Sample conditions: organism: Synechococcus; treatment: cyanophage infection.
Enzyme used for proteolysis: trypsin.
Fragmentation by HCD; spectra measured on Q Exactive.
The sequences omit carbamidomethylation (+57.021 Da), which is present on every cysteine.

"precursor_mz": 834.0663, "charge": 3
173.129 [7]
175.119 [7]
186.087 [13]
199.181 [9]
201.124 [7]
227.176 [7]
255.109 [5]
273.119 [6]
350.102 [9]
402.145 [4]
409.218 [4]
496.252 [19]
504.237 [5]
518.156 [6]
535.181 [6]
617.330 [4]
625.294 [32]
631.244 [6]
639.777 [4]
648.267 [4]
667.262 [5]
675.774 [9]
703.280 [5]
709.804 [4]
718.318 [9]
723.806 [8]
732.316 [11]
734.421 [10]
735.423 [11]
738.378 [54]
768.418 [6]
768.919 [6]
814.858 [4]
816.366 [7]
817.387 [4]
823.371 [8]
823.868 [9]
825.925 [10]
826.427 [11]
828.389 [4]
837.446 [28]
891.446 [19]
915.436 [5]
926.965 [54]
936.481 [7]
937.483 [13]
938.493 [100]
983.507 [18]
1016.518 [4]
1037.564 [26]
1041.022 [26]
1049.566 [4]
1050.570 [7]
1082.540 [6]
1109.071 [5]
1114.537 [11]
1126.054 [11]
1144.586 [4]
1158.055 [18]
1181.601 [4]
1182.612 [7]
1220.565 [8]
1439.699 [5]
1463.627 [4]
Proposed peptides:
1) ANSM(ox)DIAMDRDNLVTVIESAYR [firm, 99%]
Precursor mass error: +1.5 ppm
Cleavages seen: 17 of 21
Precursor neutral mass: 2499.177 Da
Order not fixed by the main ion series: A1-N2, R10-N12, A20-Y21
Peak labels:
y8: 938.493
y6: 738.378
y16++: 926.965
y5: 625.294
y7: 837.446
y18++: 1041.022
y9: 1037.564
y4: 496.252
y15++: 891.446
y17++: 983.507
y20++: 1158.055
b2: 186.087
y14++ iso1: 826.427
b13++: 732.316
y19++: 1114.537
y20-CH4SO++: 1126.054
y14++: 825.925
int. SM(ox)D: 350.102
b15-NH3++: 823.868
b12++: 675.774
b13-NH3++: 723.806
b15-H2O++: 823.371
y1: 175.119
int. VT: 201.124
int. VT-CO: 173.129
b3: 273.119
y13++ iso1: 768.919
y13++: 768.418
b5-NH3: 518.156
b6-NH3: 631.244
y19-CH4SO++: 1082.540
b5: 535.181
b12-NH3++: 667.262
b3-H2O: 255.109
precursor-NH3+++: 828.389
y3: 409.218
b13: 1463.627
b6: 648.267
b4-H2O: 402.145